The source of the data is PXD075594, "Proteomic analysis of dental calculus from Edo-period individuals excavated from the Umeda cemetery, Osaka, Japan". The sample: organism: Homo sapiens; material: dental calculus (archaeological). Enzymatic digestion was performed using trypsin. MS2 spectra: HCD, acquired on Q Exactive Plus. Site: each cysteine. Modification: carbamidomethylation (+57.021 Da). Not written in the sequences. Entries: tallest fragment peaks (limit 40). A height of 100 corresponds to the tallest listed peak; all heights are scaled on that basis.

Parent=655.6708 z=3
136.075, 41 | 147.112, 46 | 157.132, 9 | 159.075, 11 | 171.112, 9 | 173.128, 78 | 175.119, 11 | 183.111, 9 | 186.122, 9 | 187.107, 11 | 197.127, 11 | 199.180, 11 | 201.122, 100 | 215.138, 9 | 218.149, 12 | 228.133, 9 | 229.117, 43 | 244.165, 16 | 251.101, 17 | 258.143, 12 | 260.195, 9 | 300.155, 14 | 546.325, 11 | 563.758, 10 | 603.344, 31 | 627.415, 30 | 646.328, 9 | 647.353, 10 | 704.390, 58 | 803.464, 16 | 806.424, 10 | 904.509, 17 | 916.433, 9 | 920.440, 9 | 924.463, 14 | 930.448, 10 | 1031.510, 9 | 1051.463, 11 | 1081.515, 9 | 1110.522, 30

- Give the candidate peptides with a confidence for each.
  DLATGKEQSMTVTGGSALAK (almost certain, 99%)

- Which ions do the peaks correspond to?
  147.112  y(1)
218.149  y(2)
546.325  y(6)
603.344  y(7)
704.390  y(8)
803.464  y(9)
904.509  y(10)
229.117  b(2)
300.155  b(3)
930.448  b(9)
201.122  a(2)
159.075  internal TG
186.122  internal GK
258.143  internal KE

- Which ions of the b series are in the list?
  b2, b3 and b9.

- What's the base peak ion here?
  At m/z 201.122: a(2), corresponding to the first 2 residues (DL), charge 1+, minus CO.